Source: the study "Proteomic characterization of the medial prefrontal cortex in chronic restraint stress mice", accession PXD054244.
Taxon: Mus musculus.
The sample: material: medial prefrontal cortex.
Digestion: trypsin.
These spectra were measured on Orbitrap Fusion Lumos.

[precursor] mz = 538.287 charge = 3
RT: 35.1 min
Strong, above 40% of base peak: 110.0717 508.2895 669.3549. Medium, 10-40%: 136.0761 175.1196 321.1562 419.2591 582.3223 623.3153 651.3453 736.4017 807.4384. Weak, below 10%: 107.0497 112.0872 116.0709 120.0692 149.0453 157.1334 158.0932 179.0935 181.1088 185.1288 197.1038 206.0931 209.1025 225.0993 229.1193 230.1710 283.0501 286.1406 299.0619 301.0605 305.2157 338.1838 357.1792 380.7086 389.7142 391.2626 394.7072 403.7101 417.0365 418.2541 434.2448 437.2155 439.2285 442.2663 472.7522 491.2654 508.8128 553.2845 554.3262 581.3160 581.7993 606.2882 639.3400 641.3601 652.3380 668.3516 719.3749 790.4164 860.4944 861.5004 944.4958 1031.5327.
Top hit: (tmtpro)-NYSHALDGLYR
Confidence: very strong
Alternative assignments: none
Formula: C66[13C]7H110N18[15N]2O21
Calculated monoisotopic mass: 1611.8330 Da
Intensity explained: 89%
Protein's organism: Mus musculus
Residues the ladder does not order: none
Labelled peaks: 110.07 is H immonium, 112.09 is R-NH3 immonium, 136.08 is Y immonium, 157.13 is int(AL-CO), 158.09 is y1-NH3, 175.12 is y1, 181.11 is int(HA-CO), 185.13 is int(AL), 197.10 is int(SH-CO), 209.10 is int(HA), 225.10 is int(SH), 229.12 is int(LD), 286.14 is int(LDG), 305.22 is whole tag, 321.16 is y2-NH3, 338.18 is y2, 357.18 is int(ALDG), 391.26 is a1, 394.71 is b4-H2O^2, 403.71 is b4^2, 419.26 is b1, 434.24 is y3-NH3, 437.22 is int(HALD), 439.23 is b5^2, 472.75 is y8^2, 491.27 is y4-NH3, 508.29 is y4, 553.28 is b7^2, 554.33 is a2, 581.80 is b8^2, 582.32 is b2, 606.29 is y5-NH3, 623.32 is y5, 641.36 is a3, 651.35 is b3-H2O, 669.35 is b3, 719.37 is y6-NH3, 736.40 is y6, 790.42 is y7-NH3, 807.44 is y7, 944.50 is y8, 1031.53 is y9